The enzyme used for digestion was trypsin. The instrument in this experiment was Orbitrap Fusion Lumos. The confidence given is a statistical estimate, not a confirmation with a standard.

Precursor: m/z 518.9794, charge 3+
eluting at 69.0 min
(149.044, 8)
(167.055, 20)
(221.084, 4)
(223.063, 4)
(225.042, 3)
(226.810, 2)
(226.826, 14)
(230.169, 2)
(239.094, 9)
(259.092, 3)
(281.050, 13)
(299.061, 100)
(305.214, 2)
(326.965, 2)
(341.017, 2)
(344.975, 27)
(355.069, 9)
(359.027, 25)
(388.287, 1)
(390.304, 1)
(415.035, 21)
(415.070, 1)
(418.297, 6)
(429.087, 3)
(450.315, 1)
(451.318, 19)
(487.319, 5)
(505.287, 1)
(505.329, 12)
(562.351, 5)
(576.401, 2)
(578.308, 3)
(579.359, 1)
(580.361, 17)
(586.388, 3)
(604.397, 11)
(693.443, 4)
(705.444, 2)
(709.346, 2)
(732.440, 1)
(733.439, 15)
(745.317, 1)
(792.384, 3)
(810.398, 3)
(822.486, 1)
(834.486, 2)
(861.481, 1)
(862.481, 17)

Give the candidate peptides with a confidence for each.
(tmtpro)-LSVEELEK(tmtpro)
Assignment confidence: 99%
Close rivals: none close

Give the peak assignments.
305.214 intact tag, 390.304 a1, 418.297 b1, 451.318 y1, 487.319 b2-H2O, 505.329 b2, 562.351 y2-H2O, 576.401 a3, 580.361 y2, 586.388 b3-H2O, 604.397 b3, 693.443 y3, 705.444 a4, 733.439 b4, 822.486 y4, 834.486 a5, 862.481 b5

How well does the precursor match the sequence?
The expected m/z is 518.9793, making the error +0.1 ppm.

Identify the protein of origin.
Low specificity L-threonine aldolase protein (lta, Q6MM36), residues 113 to 120.

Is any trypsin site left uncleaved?
No.